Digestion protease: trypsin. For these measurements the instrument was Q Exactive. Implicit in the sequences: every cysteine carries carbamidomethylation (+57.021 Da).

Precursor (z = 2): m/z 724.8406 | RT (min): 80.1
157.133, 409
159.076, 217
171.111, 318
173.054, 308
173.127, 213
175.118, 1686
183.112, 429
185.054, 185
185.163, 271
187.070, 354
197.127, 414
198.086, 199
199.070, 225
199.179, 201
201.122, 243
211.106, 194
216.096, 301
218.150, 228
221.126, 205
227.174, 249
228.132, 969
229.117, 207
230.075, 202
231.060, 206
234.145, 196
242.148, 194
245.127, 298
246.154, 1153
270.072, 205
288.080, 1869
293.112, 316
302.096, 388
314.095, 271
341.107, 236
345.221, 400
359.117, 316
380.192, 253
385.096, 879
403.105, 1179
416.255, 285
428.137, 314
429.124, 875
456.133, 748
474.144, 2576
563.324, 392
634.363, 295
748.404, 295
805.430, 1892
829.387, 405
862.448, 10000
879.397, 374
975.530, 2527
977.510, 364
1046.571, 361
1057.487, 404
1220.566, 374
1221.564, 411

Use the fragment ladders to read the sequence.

With m/z 724.8406 and charge 2+, the precursor has a neutral mass of 1447.667 Da.

y ladder from the C-terminus, baseline water + proton = 19.018:
y1 175.118: +156.100 = R
y2 246.154: +71.036 = A
y3 345.221: +99.067 = V
y4 416.255: +71.034 = A
y5 563.324: +147.069 = F
y6 634.363: +71.039 = A
y7 748.404: +114.041 = N
y8 805.430: +57.026 = G
y9 862.448: +57.018 = G
y10 975.530: +113.082 = L/I
y11 1046.571: +71.041 = A
Last y ion to MH+: 402.10 = a stretch of undetermined residues

We read the b series from the N-terminus, starting from a proton (1.007):
b2 173.054: +172.047 = possibly D + G
b3 288.080: +115.026 = D
b4 403.105: +115.025 = D
b5 474.144: +71.039 = A

So far the sequence reads [172.047 Da]DDALGGNAFAVAR, with masses in place of the unread parts. Read L as L or I.

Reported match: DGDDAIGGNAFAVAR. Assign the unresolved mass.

DG weighs 172.048, for the gap of 172.047.
The whole peptide comes to 1447.669 Da, against 1447.667 measured.

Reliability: confident, 99%
Marked peaks: 175.12 y1, 246.15 y2, 345.22 y3, 416.26 y4, 563.32 y5, 634.36 y6, 748.40 y7, 805.43 y8, 862.45 y9, 975.53 y10, 1046.57 y11, 173.05 b2, 288.08 b3, 403.11 b4, 474.14 b5, 270.07 b3-H2O, 385.10 b4-H2O, 456.13 b5-H2O, 159.08 int(DA-CO), 171.11 int(IG), 187.07 int(DA), 228.13 int(IGG), 231.06 int(DD), 242.15 int(AIG), 302.10 int(DDA), 359.12 int(GDDA)